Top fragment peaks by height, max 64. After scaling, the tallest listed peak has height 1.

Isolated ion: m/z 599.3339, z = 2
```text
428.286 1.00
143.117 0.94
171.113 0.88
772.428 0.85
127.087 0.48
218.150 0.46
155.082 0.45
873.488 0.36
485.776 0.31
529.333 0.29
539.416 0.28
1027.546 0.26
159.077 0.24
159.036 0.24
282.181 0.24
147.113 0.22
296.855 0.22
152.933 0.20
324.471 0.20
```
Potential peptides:
  GIGPTGWTPIAK (0.99)
Mods: none; Elemental formula: C56H88N14O15; Calculated monoisotopic mass: 1196.6554 Da; Share of listed intensity explained: 86%; Bonds covered: 8 of 11; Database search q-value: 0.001; Precursor neutral mass: 1196.653 Da; Cleavage: one end was not made by the enzyme; Residues whose order the peaks leave open: G1-I2, G6-W7, P9-I10
Labelled peaks: y1 +K 147.113, y2 +A 218.150, y4 +PI 428.286, y5 +T 529.333, y7 +GW 772.428, y8 +T 873.488, y9(2+) +P 485.776, y10 +G 1027.546, b2 +GI 171.113, a2 143.117, internal GP-CO 127.087, internal GP 155.082, internal TG 159.077, internal PIA 282.181

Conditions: The specimen is from Bacillus amyloliquefaciens. Proteins were digested with trypsin. The spectra were recorded on Q Exactive.